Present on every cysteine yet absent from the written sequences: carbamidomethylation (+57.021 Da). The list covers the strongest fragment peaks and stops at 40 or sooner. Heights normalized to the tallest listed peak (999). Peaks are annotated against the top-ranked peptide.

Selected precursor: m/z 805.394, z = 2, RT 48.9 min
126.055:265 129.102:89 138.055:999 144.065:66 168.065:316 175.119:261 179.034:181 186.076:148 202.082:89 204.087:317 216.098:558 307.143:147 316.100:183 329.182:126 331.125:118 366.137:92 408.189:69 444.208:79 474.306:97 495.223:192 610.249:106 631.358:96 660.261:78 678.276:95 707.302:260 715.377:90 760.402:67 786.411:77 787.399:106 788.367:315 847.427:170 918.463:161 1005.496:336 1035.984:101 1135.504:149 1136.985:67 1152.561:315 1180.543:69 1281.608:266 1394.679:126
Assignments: 175.119: y1 +R, 631.358: y6, 760.402: y7 +E, 847.427: y8 +S, 918.463: y9 +A, 1005.496: y10 +S, 1152.561: y11 +F, 1281.608: y12 +E, 1394.679: y13 +I, 216.098: b2 +SQ, 329.182: b3 +I
Top candidate: SQIEFSASEGQASLR (very high)
Elemental formula: C67H108N20O26; Intensity explained: 33%; Cleavages seen: 9 of 14; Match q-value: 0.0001; From protein: Vitellogenin domain-containing protein (pum2, A0A8C4GTF6); Location: 1512-1526; Protein's organism: Dicentrarchus labrax; Order not shown by the fragments: S1-Q2, G10-L14

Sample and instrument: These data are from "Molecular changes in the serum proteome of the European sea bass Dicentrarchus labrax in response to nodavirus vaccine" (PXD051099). The sample was obtained from Dicentrarchus labrax. Recorded for this sample: material: blood serum. Digestion protease: trypsin. Acquisition was done on Orbitrap Exploris 480.